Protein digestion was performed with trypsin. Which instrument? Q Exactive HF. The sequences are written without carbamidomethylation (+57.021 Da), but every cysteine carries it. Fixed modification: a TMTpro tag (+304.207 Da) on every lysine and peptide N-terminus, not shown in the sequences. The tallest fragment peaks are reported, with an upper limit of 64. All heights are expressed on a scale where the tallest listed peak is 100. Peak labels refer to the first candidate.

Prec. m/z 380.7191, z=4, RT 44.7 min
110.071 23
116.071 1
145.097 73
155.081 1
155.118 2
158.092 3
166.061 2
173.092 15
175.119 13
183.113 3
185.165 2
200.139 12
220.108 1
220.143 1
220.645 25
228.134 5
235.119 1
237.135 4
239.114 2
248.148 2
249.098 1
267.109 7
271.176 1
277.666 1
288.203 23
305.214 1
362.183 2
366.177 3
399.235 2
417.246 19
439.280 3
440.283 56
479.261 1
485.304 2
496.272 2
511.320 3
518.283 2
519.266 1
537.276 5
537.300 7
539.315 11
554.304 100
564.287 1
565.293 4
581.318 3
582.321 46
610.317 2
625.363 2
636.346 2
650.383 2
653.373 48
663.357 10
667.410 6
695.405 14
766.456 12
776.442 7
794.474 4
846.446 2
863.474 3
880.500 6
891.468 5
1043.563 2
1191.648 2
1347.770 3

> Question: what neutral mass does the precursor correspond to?
Mass (neutral) 1518.847 Da, computed as (m/z − 1.00728) × 4.

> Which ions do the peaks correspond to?
175.119	y1
288.203	y2
417.246	y3
554.304	y4
653.373	y5
766.456	y6
880.500	y7
1043.563	y8
158.092	y1-NH3
271.176	y2-NH3
399.235	y3-H2O
537.276	y4-NH3
636.346	y5-NH3
863.474	y7-NH3
200.139	int(NL-CO)
228.134	int(NL)
237.135	int(VH)
239.114	int(HE-CO)
249.098	int(HE-H2O)
267.109	int(HE)
366.177	int(VHE)
479.261	int(LVHE)
110.071	immonium H
305.214	cleaved tag

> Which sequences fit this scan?
TAYNLVHELR (0.99)